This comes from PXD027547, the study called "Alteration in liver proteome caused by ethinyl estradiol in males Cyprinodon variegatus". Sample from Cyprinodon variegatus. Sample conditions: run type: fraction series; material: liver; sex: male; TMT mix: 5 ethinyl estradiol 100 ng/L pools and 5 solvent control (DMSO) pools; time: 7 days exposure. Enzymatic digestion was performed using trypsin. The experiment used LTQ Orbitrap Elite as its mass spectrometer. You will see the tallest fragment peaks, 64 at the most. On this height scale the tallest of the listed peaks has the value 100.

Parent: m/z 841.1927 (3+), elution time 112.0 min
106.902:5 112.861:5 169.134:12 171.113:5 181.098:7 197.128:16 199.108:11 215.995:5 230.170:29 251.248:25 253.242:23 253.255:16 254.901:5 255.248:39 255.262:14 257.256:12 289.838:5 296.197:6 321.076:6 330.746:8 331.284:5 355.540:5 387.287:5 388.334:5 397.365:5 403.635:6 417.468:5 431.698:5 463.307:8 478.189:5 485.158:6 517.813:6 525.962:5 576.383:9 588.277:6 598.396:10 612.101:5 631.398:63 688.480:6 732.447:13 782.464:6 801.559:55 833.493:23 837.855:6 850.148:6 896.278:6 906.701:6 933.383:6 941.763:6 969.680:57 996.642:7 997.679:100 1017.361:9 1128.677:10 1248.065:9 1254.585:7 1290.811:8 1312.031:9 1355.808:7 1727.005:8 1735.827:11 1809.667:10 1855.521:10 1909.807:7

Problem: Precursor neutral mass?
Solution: It is 2520.556 Da, since (m/z − 1.00728) × 3 gives that value.

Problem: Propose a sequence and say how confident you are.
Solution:
#1 (+229.16)-TK(+229.16)LPVPTPTPVVTTPASK(+229.16) | 0.99

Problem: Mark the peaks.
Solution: 230.170 (whole tag) | 296.197 (int. PVV) | 463.307 (y2+) | 598.396 (b7++) | 631.398 (y4+) | 688.480 (b2+) | 732.447 (y5+) | 801.559 (b3+) | 833.493 (y6+) | 969.680 (a5+) | 997.679 (b5+) | 1128.677 (y9+)